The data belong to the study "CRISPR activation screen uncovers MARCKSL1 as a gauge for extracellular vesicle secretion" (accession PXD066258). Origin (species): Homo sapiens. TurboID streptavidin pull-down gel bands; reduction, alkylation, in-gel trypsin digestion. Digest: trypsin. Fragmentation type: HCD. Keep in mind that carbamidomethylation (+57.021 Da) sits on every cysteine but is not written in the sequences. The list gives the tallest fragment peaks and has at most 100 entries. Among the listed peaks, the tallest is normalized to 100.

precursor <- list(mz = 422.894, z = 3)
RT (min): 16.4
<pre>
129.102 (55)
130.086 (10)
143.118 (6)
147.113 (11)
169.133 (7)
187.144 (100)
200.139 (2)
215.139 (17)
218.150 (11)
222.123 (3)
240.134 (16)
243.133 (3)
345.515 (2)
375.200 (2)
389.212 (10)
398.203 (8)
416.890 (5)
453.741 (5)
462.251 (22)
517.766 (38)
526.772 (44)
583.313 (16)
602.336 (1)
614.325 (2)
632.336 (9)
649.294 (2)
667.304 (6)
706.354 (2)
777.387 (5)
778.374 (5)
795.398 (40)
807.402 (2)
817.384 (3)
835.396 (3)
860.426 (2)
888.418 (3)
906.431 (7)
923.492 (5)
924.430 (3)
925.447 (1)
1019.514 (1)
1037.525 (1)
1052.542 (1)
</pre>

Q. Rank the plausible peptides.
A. TLEKYEREAK (very high, 99%)

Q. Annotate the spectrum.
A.
* 147.113 = y1
* 218.150 = y2
* 632.336 = y5
* 795.398 = y6
* 398.203 = y6++
* 923.492 = y7
* 462.251 = y7++
* 1052.542 = y8
* 526.772 = y8++
* 583.313 = y9++
* 389.212 = y9+++
* 215.139 = b2
* 129.102 = y1-H2O
* 130.086 = y1-NH3
* 200.139 = y2-H2O
* 614.325 = y5-H2O
* 777.387 = y6-H2O
* 778.374 = y6-NH3
* 453.741 = y7-NH3++
* 517.766 = y8-H2O++
* 187.144 = a2
* 416.890 = precursor-H2O+++
* 243.133 = int LE